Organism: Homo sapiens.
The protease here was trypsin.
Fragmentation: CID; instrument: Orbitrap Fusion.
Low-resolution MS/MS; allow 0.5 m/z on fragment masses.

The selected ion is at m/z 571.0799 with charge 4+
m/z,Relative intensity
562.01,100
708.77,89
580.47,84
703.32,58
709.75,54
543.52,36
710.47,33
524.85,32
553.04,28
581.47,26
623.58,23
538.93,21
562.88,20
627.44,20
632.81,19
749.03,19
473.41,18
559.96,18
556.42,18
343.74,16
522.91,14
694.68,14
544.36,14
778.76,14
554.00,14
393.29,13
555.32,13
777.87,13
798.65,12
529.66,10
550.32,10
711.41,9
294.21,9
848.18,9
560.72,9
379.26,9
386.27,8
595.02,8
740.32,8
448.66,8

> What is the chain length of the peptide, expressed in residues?
15 residues in total.

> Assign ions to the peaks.
b1^2 at 294.21, b2^2 at 343.74, y3 at 386.27, b3^2 at 393.29, b4^2 at 473.41, b5^2 at 522.91, b9^3 at 524.85, y9^2 at 562.01, b6^2 at 580.47, b14^3 at 703.32, b8^2 at 708.77, y6 at 710.47, y6 13C at 711.41, y12^2 at 749.03, y13^2 at 798.65, y14^2 at 848.18

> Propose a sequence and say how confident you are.
[+229.1629]-K[+229.1629]VVC[+57.0215]VDQQRPNIPNR (0.99)

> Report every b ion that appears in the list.
b1, b2, b3, b4, b5, b6, b8, b9 and b14.

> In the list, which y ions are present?
y3, y6, y9, y12, y13 and y14.

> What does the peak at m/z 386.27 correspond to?
Ion y3 is the peak at m/z 386.27: the last 3 residues (PNR), charge 1+.

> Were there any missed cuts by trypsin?
Total missed: 1 (after K1).